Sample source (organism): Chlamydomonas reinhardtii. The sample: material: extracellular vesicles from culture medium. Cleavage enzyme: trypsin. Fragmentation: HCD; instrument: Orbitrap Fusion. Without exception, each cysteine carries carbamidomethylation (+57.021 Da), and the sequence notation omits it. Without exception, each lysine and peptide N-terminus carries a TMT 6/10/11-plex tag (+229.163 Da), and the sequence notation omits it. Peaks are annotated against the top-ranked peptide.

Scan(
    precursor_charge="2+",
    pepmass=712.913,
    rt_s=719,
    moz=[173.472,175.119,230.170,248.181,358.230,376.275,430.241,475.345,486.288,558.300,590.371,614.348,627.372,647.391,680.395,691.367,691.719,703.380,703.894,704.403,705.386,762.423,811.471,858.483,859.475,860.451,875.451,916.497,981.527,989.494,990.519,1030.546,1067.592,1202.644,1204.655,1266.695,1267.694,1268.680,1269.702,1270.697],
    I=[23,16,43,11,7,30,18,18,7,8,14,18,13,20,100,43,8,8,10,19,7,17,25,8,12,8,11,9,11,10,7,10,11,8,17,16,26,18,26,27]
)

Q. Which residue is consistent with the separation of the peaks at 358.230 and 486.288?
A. The step is 128.058; glutamine (Q) has residue mass 128.059 and matches it.

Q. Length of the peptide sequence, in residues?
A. 11 amino acid residues.

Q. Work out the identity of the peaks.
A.
  175.119 y1
  1067.592 y10
  358.230 b1
  486.288 b2
  614.348 b3
  981.527 b7
  704.403 precursor-NH3^2+
  230.170 whole tag

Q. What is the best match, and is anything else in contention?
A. QQQPQAALGVR (very high, 99%)